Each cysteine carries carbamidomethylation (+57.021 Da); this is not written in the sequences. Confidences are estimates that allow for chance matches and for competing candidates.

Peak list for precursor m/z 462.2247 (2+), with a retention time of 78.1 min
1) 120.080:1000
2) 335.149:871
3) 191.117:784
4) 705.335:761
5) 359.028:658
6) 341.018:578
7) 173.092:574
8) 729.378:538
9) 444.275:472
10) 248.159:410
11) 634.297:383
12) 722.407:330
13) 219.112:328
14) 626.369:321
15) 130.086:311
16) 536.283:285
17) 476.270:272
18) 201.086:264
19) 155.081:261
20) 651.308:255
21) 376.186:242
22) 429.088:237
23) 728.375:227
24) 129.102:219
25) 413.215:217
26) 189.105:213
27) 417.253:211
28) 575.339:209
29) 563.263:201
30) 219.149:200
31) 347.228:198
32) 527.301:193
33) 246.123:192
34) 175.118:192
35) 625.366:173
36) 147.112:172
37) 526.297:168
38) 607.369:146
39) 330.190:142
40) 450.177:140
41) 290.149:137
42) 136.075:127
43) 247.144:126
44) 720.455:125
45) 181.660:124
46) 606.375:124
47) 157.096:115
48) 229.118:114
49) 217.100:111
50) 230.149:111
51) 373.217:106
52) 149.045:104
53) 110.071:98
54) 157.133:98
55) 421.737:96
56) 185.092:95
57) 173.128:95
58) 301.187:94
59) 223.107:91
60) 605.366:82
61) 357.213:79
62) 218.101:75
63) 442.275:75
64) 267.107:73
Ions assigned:
| m/z | ion |
|---|---|
| 175.118 | y1 +R |
| 335.149 | y2 +C |
| 450.177 | y3 +D |
| 563.263 | y4 +I |
| 634.297 | y5 +A |
| 705.335 | y6 +A |
| 219.112 | b2 +AF |
| 290.149 | b3 +A |
| 191.117 | a2 |
| 120.080 | immonium F |
Peptide call: AFAAIDCR
ID confidence: 0.99
Elemental formula: C39H62N12O12S | Theoretical neutral mass: 922.4331 Da | Precursor mass error: +1.9 ppm | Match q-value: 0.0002 | Protein match: D-alanine--D-alanine ligase (ddl, P9WP31) | Protein's organism: Mycobacterium tuberculosis | Order taken from the database: A1-F2

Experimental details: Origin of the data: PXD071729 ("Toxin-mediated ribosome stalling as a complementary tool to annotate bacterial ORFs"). The sample was sourced from Mycobacterium tuberculosis H37Rv. The digest was prepared with trypsin. Mass spectrometer used: Orbitrap Eclipse.